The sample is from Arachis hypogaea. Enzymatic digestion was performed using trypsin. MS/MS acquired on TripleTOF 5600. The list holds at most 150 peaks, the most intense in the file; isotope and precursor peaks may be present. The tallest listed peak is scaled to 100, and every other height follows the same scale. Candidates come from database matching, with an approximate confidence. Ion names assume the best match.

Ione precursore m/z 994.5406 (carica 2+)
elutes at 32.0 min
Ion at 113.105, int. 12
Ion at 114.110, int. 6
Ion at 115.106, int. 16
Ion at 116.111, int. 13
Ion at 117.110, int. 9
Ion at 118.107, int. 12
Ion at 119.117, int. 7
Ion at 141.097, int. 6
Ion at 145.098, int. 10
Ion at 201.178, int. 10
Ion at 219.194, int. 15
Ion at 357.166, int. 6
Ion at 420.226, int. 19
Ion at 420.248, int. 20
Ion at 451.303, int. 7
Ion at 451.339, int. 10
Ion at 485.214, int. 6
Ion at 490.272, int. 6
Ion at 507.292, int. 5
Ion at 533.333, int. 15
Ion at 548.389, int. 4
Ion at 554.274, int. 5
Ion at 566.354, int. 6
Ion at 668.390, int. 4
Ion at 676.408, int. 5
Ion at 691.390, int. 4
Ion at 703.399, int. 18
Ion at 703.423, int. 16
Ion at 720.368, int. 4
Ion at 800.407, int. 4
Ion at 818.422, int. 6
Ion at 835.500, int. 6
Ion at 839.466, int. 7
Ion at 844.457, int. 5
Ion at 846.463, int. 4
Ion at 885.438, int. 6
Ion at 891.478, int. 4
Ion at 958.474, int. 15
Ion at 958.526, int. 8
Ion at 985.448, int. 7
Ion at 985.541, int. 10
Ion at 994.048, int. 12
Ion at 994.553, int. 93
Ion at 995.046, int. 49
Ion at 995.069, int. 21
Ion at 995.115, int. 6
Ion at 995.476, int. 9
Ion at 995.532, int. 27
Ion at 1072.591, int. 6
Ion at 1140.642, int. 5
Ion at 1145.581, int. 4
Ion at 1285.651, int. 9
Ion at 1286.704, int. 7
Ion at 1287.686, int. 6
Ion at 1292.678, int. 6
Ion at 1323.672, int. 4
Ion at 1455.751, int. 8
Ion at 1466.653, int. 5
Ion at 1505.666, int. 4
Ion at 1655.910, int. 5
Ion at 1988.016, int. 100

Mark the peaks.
{"566.354": "y2 +DK(itraq8)", "703.399": "y3 +H", "818.422": "y4 +D", "1292.678": "y8", "1455.751": "y9 +Y", "533.333": "b2 +(itraq8)-DI", "958.474": "b5 +YFD", "1285.651": "b8 +LVD", "800.407": "y4-H2O", "668.390": "a3", "985.541": "prec-H2O++", "113.105": "reporter ion", "114.110": "reporter ion", "115.106": "reporter ion", "116.111": "reporter ion", "117.110": "reporter ion", "118.107": "reporter ion", "119.117": "reporter ion"}

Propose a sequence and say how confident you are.
(itraq8)-DIYFDLVDHDK(itraq8)
Match probability: 99%